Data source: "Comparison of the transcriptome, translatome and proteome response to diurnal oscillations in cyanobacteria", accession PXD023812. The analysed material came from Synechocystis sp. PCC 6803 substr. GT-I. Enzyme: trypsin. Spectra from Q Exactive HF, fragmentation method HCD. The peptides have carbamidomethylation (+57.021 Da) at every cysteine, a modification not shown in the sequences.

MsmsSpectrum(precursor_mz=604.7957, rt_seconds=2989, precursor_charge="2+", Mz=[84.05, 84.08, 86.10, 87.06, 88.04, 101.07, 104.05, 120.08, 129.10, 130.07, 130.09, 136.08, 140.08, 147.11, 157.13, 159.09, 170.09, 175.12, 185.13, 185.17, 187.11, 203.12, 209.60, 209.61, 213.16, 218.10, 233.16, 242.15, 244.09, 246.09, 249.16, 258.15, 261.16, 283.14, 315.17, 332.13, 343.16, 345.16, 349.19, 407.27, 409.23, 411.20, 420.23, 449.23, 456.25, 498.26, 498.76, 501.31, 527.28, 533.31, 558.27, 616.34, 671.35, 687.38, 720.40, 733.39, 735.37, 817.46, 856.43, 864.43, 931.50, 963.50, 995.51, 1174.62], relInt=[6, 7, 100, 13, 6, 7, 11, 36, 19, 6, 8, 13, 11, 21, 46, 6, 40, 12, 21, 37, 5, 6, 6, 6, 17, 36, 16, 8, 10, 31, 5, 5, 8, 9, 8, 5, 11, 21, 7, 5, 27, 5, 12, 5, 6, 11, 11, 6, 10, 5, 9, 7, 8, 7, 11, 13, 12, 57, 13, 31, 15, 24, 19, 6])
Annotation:
y1	147.11
y3	349.19
y4	420.23
y5	533.31
y7	733.39
y8	864.43
y9	963.50
b2	246.09
b3	345.16
y1-H2O	129.10
y1-NH3	130.09
a1	87.06
a2	218.10
internal MEA	332.13
immonium E-H2O	84.05
immonium K-NH3	84.08
immonium L/I	86.10
immonium M	104.05
Candidate: NMVMEAIAMAK
P(correct): 0.99
Other contenders: -
Elemental formula: C50H89N13O15S3
Theoretical neutral mass: 1207.5763 Da
Precursor error: +0.4 ppm
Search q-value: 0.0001
Organism: Synechocystis sp.